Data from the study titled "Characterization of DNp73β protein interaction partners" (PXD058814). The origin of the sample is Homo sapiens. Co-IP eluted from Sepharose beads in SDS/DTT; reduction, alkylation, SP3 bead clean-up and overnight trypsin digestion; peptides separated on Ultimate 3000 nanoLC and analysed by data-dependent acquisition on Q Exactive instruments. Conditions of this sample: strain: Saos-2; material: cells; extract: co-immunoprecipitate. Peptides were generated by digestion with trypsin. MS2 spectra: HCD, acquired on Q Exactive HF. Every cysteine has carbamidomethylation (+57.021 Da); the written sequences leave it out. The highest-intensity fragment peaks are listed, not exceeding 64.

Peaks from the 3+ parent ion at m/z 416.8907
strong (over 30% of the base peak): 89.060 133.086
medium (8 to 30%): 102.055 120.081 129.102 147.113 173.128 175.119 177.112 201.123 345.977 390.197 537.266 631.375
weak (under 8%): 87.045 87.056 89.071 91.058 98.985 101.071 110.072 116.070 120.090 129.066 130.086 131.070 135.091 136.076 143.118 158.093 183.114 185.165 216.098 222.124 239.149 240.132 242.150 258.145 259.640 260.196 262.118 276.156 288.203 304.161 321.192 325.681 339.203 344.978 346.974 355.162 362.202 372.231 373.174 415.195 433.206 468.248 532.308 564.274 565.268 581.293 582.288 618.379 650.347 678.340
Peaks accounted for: 87.056 [immonium N], 101.071 [a1], 102.055 [immonium E], 120.081 [b2-H2O++], 129.102 [y1-H2O], 130.086 [y1-NH3], 147.113 [y1], 239.149 [b2-H2O], 240.132 [b2-NH3], 258.145 [y2-H2O], 276.156 [y2], 325.681 [y5++], 339.203 [b3-NH3], 373.174 [y3-NH3], 390.197 [y3], 468.248 [b4-NH3], 537.266 [y4], 582.288 [b5-NH3], 650.347 [y5]
Best match: QKVENLFNEK, confident
Modifications: none; Elemental formula: C55H89N15O18; Monoisotopic mass: 1247.6510 Da; Bond coverage: 5 of 9; Taxon: Homo sapiens; Observed mass: 1247.650 Da; Order not fixed by the main ion series: Q1-N5